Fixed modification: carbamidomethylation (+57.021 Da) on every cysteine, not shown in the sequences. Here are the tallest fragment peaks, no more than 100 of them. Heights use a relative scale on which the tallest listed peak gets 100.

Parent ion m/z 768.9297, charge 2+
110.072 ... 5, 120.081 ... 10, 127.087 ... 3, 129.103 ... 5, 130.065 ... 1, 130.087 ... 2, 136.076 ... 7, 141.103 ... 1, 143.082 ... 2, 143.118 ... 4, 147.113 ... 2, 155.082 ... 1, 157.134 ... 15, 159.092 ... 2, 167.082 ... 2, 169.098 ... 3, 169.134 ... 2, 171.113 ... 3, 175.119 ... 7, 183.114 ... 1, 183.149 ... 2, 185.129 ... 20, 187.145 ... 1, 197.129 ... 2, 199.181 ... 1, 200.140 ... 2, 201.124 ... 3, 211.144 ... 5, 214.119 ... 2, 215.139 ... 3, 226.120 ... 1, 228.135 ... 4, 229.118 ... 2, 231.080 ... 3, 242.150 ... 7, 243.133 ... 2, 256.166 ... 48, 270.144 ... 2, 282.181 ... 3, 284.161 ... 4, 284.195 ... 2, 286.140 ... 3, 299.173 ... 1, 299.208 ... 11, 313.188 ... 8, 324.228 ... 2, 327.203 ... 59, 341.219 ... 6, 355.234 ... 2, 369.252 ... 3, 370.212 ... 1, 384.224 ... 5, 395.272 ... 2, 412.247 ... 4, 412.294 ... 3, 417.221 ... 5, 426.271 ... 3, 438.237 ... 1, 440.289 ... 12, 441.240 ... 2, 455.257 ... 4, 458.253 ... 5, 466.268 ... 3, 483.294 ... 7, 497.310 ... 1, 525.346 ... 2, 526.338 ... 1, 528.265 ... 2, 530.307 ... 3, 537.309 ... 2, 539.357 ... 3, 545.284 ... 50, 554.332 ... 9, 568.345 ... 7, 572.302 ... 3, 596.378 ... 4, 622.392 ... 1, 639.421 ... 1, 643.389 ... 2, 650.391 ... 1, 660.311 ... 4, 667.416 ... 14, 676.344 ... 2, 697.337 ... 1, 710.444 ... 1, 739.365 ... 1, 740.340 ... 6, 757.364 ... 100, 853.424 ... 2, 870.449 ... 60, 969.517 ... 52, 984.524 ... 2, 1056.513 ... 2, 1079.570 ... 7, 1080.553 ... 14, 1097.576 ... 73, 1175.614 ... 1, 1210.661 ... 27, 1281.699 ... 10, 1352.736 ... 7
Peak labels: {"175.119": "y1 +R", "458.253": "y3 +PW", "545.284": "y4 +S", "660.311": "y5 +D", "757.364": "y6 +P", "870.449": "y7 +I", "969.517": "y8 +V", "1097.576": "y9 +Q", "1210.661": "y10 +L", "1281.699": "y11 +A", "1352.736": "y12 +A", "185.129": "b2 +AI", "256.166": "b3 +A", "327.203": "b4 +A", "440.289": "b5 +L", "568.345": "b6 +Q", "667.416": "b7 +V", "740.340": "y6-17", "853.424": "y7-17", "1079.570": "y9-18", "1080.553": "y9-17", "650.391": "b7-17", "157.134": "a2", "299.208": "a4", "412.294": "a5", "639.421": "a7", "143.082": "AA internal", "183.149": "IP-28 internal", "200.140": "QV-28 internal", "211.144": "IP internal", "228.135": "QV internal", "242.150": "LQ internal", "313.188": "ALQ internal", "341.219": "LQV internal", "369.252": "IAAL internal", "384.224": "AALQ internal", "159.092": "immonium W"}
Proposed peptide: AIAALQVIPDSPWR
Confidence: weak, 50%
Could also be: AIAAIQVIPDSPWR - weak, 50%
These differ only by I and L, which have the same mass.
Measured neutral mass: 1535.845 Da

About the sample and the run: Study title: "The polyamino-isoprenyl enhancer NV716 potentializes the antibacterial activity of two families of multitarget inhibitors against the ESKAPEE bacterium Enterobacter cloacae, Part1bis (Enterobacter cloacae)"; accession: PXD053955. Source species: Enterobacter cloacae. The study tests whether the membrane-permeabilizing enhancer NV716 lets oxadiazolone (OX) and cyclipostin/cyclophostin (CyC) inhibitors act on Enterobacter cloacae. It identifies their protein targets by click-chemistry activity-based protein profiling. Cultures were treated with alkyne probes iBPyneOX or CyC32yne plus NV716, or DMSO plus NV716 as the control. Biotin-clicked proteins were enriched on streptavidin and compared by label-free quantification. Sample details: strain: ATCC 23355; material: cell lysate; extract: streptavidin enrichment of click-labelled proteins. Digestion was done with trypsin. The spectra were recorded on Q Exactive Plus. Note that fragments of known charge are reported as if singly charged.